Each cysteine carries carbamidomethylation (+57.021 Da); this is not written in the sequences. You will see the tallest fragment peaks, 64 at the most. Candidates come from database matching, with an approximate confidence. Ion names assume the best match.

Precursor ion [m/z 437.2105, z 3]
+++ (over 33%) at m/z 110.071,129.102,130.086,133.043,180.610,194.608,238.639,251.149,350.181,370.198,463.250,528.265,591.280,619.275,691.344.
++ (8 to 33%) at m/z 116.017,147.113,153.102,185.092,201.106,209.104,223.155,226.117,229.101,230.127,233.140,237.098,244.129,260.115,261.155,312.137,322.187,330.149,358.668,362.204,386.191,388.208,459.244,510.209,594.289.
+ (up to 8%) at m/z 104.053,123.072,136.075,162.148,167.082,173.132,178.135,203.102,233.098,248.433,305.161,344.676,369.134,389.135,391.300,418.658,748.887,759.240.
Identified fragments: {"imm(M)": 104.05, "imm(H)": 110.07, "y_1-18": 129.10, "y_1-17": 130.09, "imm(C(cam))": 133.04, "y_1": 147.11, "int(TT-18)": 185.09, "b_3^2+": 194.61, "int(PM-28)": 201.11, "int(TT)": 203.10, "int(HA)": 209.10, "a_2": 223.16, "int(PM)": 229.10, "b_4^2+": 230.13, "b_2-18": 233.14, "y_2-17": 244.13, "b_2": 251.15, "y_2": 261.16, "int(PMT-18)": 312.14, "int(LHA)": 322.19, "int(PMT)": 330.15, "b_6^2+": 358.67, "y_3": 362.20, "int(HAC)": 369.13, "b_3-18": 370.20, "b_3": 388.21, "b_4": 459.24, "y_4": 463.25, "a_5": 591.28, "y_5": 594.29, "b_5": 619.28, "y_6": 691.34}
First choice: HLHACPMTTNK
Certainty: very strong
PTMs: only the fixed ones
Calculated mass: 1308.6067 Da
Matched intensity: 70%
Residues the ladder does not order: H1-L2

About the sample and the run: The sample was digested using trypsin. For these measurements the instrument was Q Exactive. Fragment m/z values are singly charged equivalents where a charge could be assigned, and as recorded otherwise.